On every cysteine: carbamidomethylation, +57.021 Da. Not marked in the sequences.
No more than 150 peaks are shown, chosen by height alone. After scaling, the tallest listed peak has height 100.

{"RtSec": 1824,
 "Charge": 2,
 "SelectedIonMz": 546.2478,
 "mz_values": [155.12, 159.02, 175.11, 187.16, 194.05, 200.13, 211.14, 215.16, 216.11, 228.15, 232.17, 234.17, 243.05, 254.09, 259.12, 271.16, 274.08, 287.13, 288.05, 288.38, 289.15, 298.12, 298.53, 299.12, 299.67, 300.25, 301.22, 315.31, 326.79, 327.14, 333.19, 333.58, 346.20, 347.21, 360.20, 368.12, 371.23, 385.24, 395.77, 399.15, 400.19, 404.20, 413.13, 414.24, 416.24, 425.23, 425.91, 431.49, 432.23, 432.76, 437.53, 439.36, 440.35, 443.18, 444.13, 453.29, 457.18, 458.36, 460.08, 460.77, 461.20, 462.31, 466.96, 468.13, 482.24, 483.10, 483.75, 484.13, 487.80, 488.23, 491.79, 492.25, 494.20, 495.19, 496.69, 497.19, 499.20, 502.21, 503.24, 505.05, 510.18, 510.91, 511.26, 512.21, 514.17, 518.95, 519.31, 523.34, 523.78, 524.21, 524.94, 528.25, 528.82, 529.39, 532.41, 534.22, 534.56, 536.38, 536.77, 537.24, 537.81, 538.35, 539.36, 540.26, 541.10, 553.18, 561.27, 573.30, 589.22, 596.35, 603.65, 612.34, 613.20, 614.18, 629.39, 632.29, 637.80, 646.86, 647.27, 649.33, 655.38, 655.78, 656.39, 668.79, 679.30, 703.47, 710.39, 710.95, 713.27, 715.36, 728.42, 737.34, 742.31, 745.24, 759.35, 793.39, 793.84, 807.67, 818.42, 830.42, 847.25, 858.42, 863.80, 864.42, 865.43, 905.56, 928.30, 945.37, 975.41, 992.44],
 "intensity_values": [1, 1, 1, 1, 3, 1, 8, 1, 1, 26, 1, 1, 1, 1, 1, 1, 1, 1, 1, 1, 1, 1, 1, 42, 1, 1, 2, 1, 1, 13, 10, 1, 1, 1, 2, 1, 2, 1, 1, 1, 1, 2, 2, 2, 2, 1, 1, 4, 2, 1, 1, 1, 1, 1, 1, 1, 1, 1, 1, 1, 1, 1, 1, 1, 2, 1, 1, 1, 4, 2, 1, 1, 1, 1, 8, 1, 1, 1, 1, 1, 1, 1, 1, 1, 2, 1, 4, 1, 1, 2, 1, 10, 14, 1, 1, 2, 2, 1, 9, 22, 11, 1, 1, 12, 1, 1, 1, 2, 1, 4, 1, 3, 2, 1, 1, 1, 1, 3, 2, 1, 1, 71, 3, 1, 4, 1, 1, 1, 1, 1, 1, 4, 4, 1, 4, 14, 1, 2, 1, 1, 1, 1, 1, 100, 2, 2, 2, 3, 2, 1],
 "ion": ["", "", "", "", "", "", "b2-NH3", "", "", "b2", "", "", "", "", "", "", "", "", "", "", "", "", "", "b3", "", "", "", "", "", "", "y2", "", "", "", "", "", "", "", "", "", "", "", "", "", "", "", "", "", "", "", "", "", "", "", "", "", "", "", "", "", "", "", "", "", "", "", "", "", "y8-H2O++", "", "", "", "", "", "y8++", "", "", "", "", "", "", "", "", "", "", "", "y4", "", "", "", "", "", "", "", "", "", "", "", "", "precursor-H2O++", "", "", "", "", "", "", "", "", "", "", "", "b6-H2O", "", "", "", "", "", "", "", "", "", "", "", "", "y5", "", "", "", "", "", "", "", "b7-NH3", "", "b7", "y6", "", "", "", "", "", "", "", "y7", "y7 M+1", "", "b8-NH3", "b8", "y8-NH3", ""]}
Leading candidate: VQANCGEWK
Estimated confidence: 99%
Monoisotopic mass: 1090.4866 Da
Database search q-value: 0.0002
From protein: CobW C-terminal domain-containing protein (AB1Y20_000960, A0AB34KC63)
Protein positions: 21-29
Organism: Prymnesium parvum
Precursor neutral mass: 1090.481 Da
Residues the ladder does not order: G6-E7

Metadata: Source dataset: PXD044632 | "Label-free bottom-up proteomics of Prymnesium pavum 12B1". The sample analysed here came from Prymnesium parvum. Sample details: strain: 12B1; material: lyophilized cell pellet; extract: tryptic peptides (urea/SDS lysate). Digestion protease: trypsin. Run on Orbitrap Fusion, fragmented with CID. Fragment m/z values are accurate only to about 0.5.